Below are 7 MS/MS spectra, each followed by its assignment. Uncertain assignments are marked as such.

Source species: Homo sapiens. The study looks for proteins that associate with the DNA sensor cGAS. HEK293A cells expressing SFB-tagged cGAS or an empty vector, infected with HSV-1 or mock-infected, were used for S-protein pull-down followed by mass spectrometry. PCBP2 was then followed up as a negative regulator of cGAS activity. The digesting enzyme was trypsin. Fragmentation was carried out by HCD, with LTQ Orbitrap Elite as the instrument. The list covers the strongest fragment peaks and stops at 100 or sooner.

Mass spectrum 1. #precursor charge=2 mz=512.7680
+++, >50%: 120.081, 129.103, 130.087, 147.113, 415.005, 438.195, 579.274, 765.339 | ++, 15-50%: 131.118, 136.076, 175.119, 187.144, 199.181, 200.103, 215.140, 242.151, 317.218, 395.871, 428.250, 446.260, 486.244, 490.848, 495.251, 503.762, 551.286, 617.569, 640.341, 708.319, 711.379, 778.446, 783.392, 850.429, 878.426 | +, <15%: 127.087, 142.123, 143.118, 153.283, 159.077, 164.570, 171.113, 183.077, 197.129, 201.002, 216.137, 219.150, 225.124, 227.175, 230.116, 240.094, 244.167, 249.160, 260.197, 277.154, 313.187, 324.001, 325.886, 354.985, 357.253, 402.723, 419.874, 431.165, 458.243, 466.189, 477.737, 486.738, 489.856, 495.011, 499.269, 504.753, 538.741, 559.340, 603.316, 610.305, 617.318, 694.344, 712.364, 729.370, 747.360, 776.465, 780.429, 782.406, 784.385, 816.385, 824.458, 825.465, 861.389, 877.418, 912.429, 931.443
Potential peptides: {"LQAEIEGLK with an aluminium ion in place of three protons (+23.958 Da); the site is not settled": "probable, 90%"}
Protein's organism: Homo sapiens
Annotated peaks: y1 +K 147.113, y2 +L 260.197, y3 +G 317.218, y4 +E 446.260, y5 +I 559.340, y7 +AE(+23.96) 783.392, b2 +LQ 242.151, b3 +A 313.187, b4 +E(+23.96) 466.189, b5 +I 579.274, b6 +E 708.319, b7 +G 765.339, b8 +L 878.426, y1-18 129.103, y1-17 130.087, y4-18 428.250, y6-18 694.344, b2-17 225.124, b8-17 861.389, a4 438.195, a8 850.429, parent-18^2 503.762

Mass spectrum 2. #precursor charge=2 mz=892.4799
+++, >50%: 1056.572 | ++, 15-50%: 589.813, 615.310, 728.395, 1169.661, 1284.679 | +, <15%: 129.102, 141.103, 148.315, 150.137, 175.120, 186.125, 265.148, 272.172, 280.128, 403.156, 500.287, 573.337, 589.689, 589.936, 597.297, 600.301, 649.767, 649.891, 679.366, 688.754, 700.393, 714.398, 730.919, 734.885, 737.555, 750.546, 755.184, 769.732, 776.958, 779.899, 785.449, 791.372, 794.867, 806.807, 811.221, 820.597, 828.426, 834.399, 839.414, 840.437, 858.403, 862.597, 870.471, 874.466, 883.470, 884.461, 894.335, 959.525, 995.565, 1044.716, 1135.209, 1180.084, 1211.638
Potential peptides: {"KGEK(+57.02)DIPGLTDTTVPR": "uncertain, 55%", "KGE(+57.02)KDIPGLTDTTVPR": "outside chance, 15%", "something unlisted": "outside chance, 30%"}
These differ only in where the modification sits.
Annotated peaks (top candidate): y1 +R 175.120, y2 +P 272.172, y5 +TTV 573.337, y9 959.525, y10 +P 1056.572, y11 +I 1169.661, y12 +D 1284.679, y15^2 +GEK(+57.02) 828.426, b2 +KG 186.125, b4 +EK(+57.02) 500.287, b5 +D 615.310, b6 +I 728.395, b9 +PGL 995.565, b11 +TD 1211.638, b5-18 597.297, parent-18^2 883.470

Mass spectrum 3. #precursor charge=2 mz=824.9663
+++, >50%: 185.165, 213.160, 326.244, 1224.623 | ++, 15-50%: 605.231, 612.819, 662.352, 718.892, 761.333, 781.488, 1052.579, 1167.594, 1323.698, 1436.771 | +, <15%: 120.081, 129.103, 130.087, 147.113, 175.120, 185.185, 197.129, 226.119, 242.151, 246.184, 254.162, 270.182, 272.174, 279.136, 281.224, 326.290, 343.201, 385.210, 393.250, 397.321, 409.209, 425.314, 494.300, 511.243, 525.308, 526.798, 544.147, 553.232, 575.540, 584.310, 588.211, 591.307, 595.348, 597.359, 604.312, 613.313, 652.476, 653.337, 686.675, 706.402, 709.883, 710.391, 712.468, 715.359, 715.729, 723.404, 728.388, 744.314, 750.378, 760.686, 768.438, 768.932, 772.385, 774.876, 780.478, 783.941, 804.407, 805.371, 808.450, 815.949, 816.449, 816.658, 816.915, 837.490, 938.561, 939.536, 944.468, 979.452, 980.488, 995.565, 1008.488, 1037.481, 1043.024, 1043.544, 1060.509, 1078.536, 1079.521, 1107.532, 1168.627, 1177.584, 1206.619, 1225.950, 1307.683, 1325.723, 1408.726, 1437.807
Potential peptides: {"LVLVGDGGTGK(+57.02)TTFVK": "favoured, 75%", "something unlisted": "outside chance, 25%"}
Annotated peaks: y1 +K 147.113, y2 +V 246.184, y3 +F 393.250, y4 +T 494.300, y5 +T 595.348, y7 +GK(+57.02) 837.490, y9 +GT 995.565, y10 +G 1052.579, y10^2 526.798, y11 +D 1167.594, y11^2 584.310, y12 +G 1224.623, y12^2 612.819, y13 +V 1323.698, y13^2 662.352, y14 +L 1436.771, y14^2 718.892, y15^2 +V 768.438, b2 +LV 213.160, b3 +L 326.244, b4 +V 425.314, b6 +GD 597.359, y1-18 129.103, y1-17 130.087, y12-18 1206.619, y12-17^2 604.312, y13-18^2 653.337, y14-18^2 709.883, y14-17^2 710.391, a2 185.165, a4 397.321, parent-18^2 815.949, parent-17^2 816.449, internal-LVG 270.182, internal-LVGD 385.210, imm(F) 120.081

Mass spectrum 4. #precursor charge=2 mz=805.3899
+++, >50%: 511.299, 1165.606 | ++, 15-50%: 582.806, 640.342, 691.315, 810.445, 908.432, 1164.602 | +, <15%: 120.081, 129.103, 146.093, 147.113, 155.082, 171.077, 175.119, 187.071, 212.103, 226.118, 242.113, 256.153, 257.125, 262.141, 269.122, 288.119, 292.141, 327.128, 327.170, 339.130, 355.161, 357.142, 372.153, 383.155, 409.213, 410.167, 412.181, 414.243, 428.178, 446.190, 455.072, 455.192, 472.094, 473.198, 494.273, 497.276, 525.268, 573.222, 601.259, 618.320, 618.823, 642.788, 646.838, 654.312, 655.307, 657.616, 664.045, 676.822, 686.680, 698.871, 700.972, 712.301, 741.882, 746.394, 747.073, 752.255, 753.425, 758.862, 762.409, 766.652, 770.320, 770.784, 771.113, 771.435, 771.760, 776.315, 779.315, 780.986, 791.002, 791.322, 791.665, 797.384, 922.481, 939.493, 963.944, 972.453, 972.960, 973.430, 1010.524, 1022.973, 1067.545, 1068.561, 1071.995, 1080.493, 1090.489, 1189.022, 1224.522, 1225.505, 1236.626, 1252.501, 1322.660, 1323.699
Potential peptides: {"DATSAPGAEGLEPPAAR": "secure, 99%"}
Chemical formula: C67H108N20O26
Precursor mass error: -5.7 ppm
Cleavages seen: 13 of 16
Protein's organism: Homo sapiens
Annotated peaks: y1 +R 175.119, y4 +PAA 414.243, y5 +P 511.299, y6 +E 640.342, y7 +L 753.425, y8 +G 810.445, y9 +E 939.493, y10 +A 1010.524, y11 +G 1067.545, y12 +P 1164.602, y12^2 582.806, y13^2 +A 618.320, y14 +S 1322.660, b2 +DA 187.071, b3 +T 288.119, b5 +SA 446.190, y5-17 494.273, y11-18^2 525.268, b4-18 357.142, b5-18 428.178, internal-APG 226.118, internal-PGAE 355.161, internal-PGAEG 412.181, y13^2 iso1 618.823

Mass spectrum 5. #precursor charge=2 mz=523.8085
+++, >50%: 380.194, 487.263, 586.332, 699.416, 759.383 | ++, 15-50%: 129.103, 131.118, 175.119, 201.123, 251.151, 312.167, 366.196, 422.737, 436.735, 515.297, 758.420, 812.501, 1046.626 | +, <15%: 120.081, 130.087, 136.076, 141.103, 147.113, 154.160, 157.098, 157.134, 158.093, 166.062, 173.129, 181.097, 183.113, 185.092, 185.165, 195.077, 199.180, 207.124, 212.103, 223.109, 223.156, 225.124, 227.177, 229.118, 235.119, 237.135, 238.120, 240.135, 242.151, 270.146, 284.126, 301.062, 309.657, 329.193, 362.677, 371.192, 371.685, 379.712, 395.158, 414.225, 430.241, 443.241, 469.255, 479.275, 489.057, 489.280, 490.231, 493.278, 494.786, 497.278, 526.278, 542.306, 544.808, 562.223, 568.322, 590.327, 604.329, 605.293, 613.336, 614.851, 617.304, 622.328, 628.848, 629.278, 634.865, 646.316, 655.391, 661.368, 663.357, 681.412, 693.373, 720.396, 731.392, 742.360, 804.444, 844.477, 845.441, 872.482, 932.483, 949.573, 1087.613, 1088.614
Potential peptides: {"PHIIVGTPGR": "secure, 99%"}
Chemical formula: C47H79N15O12
Precursor mass error: -0.8 ppm
Cleavages seen: 7 of 9
Protein's organism: Homo sapiens
Annotated peaks: y1 +R 175.119, y3 +PG 329.193, y4 +T 430.241, y5 +G 487.263, y6 +V 586.332, y7 +I 699.416, y8 +I 812.501, b2 +PH 235.119, y1-17 158.093, y3-17 312.167, y5-18 469.255, y6-18 568.322, y7-18 681.412, a2 207.124, parent-17^2 515.297

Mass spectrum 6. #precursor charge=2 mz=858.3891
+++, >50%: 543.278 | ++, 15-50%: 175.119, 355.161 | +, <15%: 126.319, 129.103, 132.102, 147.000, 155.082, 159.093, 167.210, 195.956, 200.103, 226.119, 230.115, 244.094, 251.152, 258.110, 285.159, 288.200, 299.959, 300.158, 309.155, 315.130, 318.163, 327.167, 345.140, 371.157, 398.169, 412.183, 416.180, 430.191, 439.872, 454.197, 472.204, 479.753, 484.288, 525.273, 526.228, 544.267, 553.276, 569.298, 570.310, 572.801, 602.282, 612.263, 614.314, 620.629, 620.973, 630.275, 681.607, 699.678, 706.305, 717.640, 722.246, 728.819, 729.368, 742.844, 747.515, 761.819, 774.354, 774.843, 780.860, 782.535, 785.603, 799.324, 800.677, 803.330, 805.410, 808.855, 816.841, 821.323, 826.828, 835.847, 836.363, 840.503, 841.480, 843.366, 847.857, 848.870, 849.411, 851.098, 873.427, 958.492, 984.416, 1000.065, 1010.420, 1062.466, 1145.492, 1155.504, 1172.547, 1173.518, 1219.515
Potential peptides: {"AQDTQPSDATSAPGAEGL": "secure, 99%"}
Chemical formula: C69H110N20O31
Precursor mass error: -0.5 ppm
Cleavages seen: 9 of 17
Protein's organism: Homo sapiens
Annotated peaks: y1 +L 132.102, y3 +EG 318.163, y6 +PGA 543.278, y7 +A 614.314, y10 +ATS 873.427, y13 +PSD 1172.547, b2 +AQ 200.103, b3 +D 315.130, b4 +T 416.180, y3-18 300.158, y6-18 525.273, b4-18 398.169, b5-18 526.228, b12-18 1155.504, internal-APG 226.119, internal-GAE 258.110, internal-TQP-18 309.155, internal-TQP 327.167, internal-QDT 345.140, internal-PGAE 355.161, internal-PSDA 371.157, internal-PGAEG 412.183, internal-PSDAT 472.204

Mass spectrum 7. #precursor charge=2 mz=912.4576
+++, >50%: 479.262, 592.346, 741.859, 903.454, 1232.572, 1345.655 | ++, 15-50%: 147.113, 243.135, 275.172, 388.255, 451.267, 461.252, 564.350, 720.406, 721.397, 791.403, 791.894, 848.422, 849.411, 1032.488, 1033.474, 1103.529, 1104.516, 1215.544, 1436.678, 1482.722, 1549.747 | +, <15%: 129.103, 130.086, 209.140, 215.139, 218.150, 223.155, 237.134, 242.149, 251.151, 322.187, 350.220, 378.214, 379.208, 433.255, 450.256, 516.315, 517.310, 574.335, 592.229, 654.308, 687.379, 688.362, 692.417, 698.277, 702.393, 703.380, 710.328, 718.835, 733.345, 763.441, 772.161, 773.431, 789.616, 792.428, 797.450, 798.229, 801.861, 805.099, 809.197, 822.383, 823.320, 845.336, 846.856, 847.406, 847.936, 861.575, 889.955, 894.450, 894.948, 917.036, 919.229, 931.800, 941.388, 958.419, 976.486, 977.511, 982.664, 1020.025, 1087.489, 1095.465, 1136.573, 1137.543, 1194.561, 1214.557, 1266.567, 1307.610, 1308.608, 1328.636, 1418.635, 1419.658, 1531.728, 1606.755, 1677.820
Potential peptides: {"EIVHIQAGQ(+0.98)C(+57.02)GNQIGAK": "secure, 98%"}
Chemical formula: C76H126N24O26S
Precursor mass error: +0.6 ppm
Cleavages seen: 15 of 16
Annotated peaks: y1 +K 147.113, y2 +A 218.150, y3 +G 275.172, y4 +I 388.255, y5 +Q 516.315, y7 +GN 687.379, y8 +C(+57.02) 847.406, y10 +GQ(+0.98) 1033.474, y11 +A 1104.516, y12 +Q 1232.572, y13 +I 1345.655, y14 +H 1482.722, y14^2 741.859, y15^2 +V 791.403, y16^2 +I 847.936, b2 +EI 243.135, b4 +VH 479.262, b5 +I 592.346, b6 +Q 720.406, b9 +AGQ(+0.98) 977.511, b10 +C(+57.02) 1137.543, b11 +G 1194.561, b12 +N 1308.608, b13 +Q 1436.678, b13^2 718.835, b14 +I 1549.747, b15 +G 1606.755, b16 +A 1677.820, y1-18 129.103, y1-17 130.086, y11-17 1087.489, y12-17 1215.544, y13-17 1328.636, y14-17^2 733.345, b4-18 461.252, b5-18 574.335, b6-18 702.393, b6-17 703.380, b7-18 773.431, b13-18 1418.635, b13-17^2 710.328, b14-18 1531.728, a2 215.139, a4 451.267, a5 564.350, parent-18^2 903.454, internal-VH-28 209.140, internal-HI-28 223.155, internal-VH 237.134, internal-IQ 242.149, internal-HI 251.151, internal-IVH 350.220, internal-HIQ 379.208